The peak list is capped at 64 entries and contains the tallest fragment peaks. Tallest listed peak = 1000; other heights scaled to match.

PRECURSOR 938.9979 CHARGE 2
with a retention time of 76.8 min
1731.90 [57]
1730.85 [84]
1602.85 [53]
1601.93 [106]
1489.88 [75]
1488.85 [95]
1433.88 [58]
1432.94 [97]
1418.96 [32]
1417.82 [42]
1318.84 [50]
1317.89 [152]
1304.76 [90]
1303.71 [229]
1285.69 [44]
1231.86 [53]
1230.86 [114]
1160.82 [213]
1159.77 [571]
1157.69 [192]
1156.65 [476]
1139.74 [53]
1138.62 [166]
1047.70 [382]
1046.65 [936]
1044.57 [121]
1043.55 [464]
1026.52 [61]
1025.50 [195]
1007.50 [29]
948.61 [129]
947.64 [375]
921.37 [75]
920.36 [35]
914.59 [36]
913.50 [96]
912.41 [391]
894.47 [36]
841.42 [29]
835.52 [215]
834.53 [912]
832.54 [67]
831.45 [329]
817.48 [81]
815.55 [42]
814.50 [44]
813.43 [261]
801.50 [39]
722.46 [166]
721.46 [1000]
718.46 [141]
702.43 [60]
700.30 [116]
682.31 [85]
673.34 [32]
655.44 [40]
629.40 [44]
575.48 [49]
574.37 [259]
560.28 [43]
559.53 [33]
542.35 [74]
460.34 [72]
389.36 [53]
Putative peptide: ESDLDSAIVLIFNAIEK
Probability correct: 99%
Molecular formula: C84H137N19O29
Calculated monoisotopic mass: 1875.9830 Da
Error: -0.9 ppm
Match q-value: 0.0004
Measured neutral mass: 1875.981 Da
Assignments:
1731.90 [57] (b16 isotope)
1730.85 [84] (b16)
1602.85 [53] (b15 isotope)
1601.93 [106] (b15)
1489.88 [75] (b14 isotope)
1488.85 [95] (b14)
1433.88 [58] (y13 isotope)
1432.94 [97] (y13)
1418.96 [32] (b13 isotope)
1417.82 [42] (b13)
1318.84 [50] (y12 isotope)
1317.89 [152] (y12)
1304.76 [90] (b12 isotope)
1303.71 [229] (b12)
1285.69 [44] (b12-H2O)
1231.86 [53] (y11 isotope)
1230.86 [114] (y11)
1160.82 [213] (y10 isotope)
1159.77 [571] (y10)
1157.69 [192] (b11 isotope)
1156.65 [476] (b11)
1139.74 [53] (b11-H2O isotope)
1138.62 [166] (b11-H2O)
1047.70 [382] (y9 isotope)
1046.65 [936] (y9)
1044.57 [121] (b10 isotope)
1043.55 [464] (b10)
1026.52 [61] (b10-H2O isotope)
1025.50 [195] (b10-H2O)
1007.50 [29] (n/a)
948.61 [129] (y8 isotope)
947.64 [375] (y8)
921.37 [75] (n/a)
920.36 [35] (n/a)
914.59 [36] (n/a)
913.50 [96] (b9-H2O isotope)
912.41 [391] (b9-H2O)
894.47 [36] (n/a)
841.42 [29] (n/a)
835.52 [215] (y7 isotope)
834.53 [912] (y7)
832.54 [67] (b8 isotope)
831.45 [329] (b8)
817.48 [81] (y7-NH3)
815.55 [42] (n/a)
814.50 [44] (b8-H2O isotope)
813.43 [261] (b8-H2O)
801.50 [39] (n/a)
722.46 [166] (y6 isotope)
721.46 [1000] (y6)
718.46 [141] (b7)
702.43 [60] (n/a)
700.30 [116] (b7-H2O)
682.31 [85] (n/a)
673.34 [32] (n/a)
655.44 [40] (n/a)
629.40 [44] (b6-H2O)
575.48 [49] (y5 isotope)
574.37 [259] (y5)
560.28 [43] (b5)
559.53 [33] (n/a)
542.35 [74] (b5-H2O)
460.34 [72] (y4)
389.36 [53] (y3)

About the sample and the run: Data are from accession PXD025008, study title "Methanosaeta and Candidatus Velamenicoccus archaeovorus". The sample: run type: fraction series; organism: Methanosaeta and Candidatus Velamenicoccus archaeovorus (enrichment culture); material: cells; medium: methanogenic medium with limonene as carbon source; fraction: gel slice 10. Digestion: trypsin. These are CID spectra acquired on LTQ Orbitrap Velos. MS2 resolution: low (0.5 m/z tolerance).